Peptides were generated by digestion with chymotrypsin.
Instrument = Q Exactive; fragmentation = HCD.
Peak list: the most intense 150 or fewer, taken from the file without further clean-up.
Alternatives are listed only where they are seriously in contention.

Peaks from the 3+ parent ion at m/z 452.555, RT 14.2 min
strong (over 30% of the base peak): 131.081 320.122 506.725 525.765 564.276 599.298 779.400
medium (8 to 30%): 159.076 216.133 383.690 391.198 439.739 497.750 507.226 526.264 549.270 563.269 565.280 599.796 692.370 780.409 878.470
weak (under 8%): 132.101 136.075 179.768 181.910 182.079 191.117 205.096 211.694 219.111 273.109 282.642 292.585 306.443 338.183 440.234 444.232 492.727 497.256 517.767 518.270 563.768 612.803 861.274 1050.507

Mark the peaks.
y1 182.08; y2 338.18; y4 564.28; y4²⁺ 282.64; y5 692.37; y6 779.40; y7 878.47; y7²⁺ 439.74; y8²⁺ 497.26; y9 1050.51; y9²⁺ 525.77; y10²⁺ 599.30; b2 159.08; a2 131.08; internal AF-CO 191.12; internal FG 205.10; internal SK 216.13; internal AF 219.11; internal FGD 320.12; immonium Y 136.08; y9²⁺+i 526.26; y4+i 565.28; y10²⁺+i 599.80; y6+i 780.41

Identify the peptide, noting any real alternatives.
SAFGDVSKPERY
Certainty: 0.99

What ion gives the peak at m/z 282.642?
At m/z 282.642: y4²⁺, corresponding to the last 4 residues (PERY), charge 2+.

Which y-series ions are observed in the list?
y1, y2, y4, y5, y6, y7, y8, y9 and y10.

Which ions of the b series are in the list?
b2.

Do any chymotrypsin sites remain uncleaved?
Uncut after F3; total 1.